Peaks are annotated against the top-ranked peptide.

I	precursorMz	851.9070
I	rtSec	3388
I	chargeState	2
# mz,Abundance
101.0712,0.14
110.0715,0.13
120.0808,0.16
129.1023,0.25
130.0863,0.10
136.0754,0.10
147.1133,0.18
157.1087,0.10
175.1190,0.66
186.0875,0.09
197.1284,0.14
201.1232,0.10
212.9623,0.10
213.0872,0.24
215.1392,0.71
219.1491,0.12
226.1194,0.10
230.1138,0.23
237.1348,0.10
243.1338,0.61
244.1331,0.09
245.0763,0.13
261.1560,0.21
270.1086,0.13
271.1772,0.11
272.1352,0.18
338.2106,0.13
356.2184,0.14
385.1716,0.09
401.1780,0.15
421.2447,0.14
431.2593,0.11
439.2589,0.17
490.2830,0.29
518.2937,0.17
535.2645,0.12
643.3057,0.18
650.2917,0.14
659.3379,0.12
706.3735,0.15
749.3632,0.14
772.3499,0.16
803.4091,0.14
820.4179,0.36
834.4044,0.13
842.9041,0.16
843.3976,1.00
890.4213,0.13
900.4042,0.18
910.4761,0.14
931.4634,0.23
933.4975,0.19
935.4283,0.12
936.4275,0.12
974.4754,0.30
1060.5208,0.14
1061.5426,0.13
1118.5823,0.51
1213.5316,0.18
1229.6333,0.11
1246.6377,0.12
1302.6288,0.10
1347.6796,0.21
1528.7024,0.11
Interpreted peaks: y1 = 175.1190 | y4 = 490.2830 | y7 = 803.4091 | y9 = 931.4634 | y10 = 1060.5208 | y12 = 1302.6288 | b2 = 272.1352 | b3 = 401.1780 | b5 = 643.3057 | b6 = 772.3499 | b8 = 900.4042 | b11 = 1213.5316 | b14 = 1528.7024 | y1-H2O = 157.1087 | y2-NH3 = 271.1772 | prec-H2O++ = 842.9041 | prec-NH3++ = 843.3976 | internal-GAP = 226.1194 | internal-APSQ[+0.9840] = 385.1716
Suggested sequence: RDELEEGAPSQ[+0.9840]AMLR [0.98]
Elemental formula: C69H115N21O27S
Calculated mass: 1701.7992 Da
Precursor error: +0.1 ppm
Share of listed intensity explained: 34%
Bonds covered: 7 of 14
Protein: Neuroendocrine convertase 1 (PCSK1, P29120)
Position in protein: 655-669
Species: Homo sapiens
Precursor neutral mass: 1701.799 Da
Order not fixed by the main ion series: R1-D2, L4-E5, G7-A8, P9-Q11, A12-L14

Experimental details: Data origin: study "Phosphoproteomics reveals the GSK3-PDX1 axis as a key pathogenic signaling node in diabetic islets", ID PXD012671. Species in the dataset: Homo sapiens and Mus musculus. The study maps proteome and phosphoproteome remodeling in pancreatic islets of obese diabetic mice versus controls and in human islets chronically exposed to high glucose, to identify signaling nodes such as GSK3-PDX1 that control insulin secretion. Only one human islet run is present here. Sample details: material: pancreatic islets. Proteolysis: trypsin. Instrument: Q Exactive, HCD.